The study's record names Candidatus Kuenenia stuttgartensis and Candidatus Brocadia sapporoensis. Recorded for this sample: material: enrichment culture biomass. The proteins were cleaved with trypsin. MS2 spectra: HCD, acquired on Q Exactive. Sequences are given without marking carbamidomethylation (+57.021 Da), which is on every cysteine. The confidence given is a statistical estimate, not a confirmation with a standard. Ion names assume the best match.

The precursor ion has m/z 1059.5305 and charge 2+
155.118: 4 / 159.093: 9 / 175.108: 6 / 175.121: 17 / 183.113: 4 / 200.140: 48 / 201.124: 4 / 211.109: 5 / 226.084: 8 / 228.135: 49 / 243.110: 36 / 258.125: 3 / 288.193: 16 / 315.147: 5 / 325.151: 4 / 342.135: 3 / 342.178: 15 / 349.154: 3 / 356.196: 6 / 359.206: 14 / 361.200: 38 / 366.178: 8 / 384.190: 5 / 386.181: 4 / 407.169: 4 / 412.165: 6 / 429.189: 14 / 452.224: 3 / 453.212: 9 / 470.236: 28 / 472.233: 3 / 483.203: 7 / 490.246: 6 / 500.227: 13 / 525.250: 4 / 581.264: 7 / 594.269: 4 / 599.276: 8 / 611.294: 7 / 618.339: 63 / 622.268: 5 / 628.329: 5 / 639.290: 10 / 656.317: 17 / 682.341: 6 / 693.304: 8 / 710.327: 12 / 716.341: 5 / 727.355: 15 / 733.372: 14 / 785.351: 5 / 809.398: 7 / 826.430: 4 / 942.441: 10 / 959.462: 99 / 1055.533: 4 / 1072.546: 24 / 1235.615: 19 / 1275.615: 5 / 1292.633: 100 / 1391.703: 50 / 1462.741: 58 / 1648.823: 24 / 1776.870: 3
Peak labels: 175.121 y1 +R, 361.200 y2 +W, 490.246 y3 +E, 618.339 y4 +K, 733.372 y5 +D, 959.462 y7 +PE, 1072.546 y8 +I, 1235.615 y9 +Y, 1292.633 y10 +G, 1391.703 y11 +V, 1462.741 y12 +A, 1648.823 y13 +W, 1776.870 y14 +Q, 228.135 b2 +NI, 342.178 b3 +N, 470.236 b4 +Q, 656.317 b5 +W, 727.355 b6 +A, 826.430 b7 +V, 472.233 y3-H2O, 716.341 y5-NH3, 942.441 y7-NH3, 1055.533 y8-NH3, 1275.615 y10-NH3, 211.109 b2-NH3, 325.151 b3-NH3, 452.224 b4-H2O, 453.212 b4-NH3, 639.290 b5-NH3, 710.327 b6-NH3, 809.398 b7-NH3, 200.140 a2, 243.110 int(NQ), 258.125 int(WA), 315.147 int(QW), 356.196 int(INQ), 386.181 int(QWA), 429.189 int(NQW), 500.227 int(NQWA), 785.351 int(PEDKEW), 159.093 imm(W)
ID: NINQWAVGYIPEDKEWR
Confidence: 99%
Other possibilities: n/a
Explained intensity: 86%; Bonds covered: 14 of 16; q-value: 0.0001; Protein: Nitrite oxidoreductase subunit B (narH, Q1PZD5); Residues: 124-140; Measured neutral mass: 2117.046 Da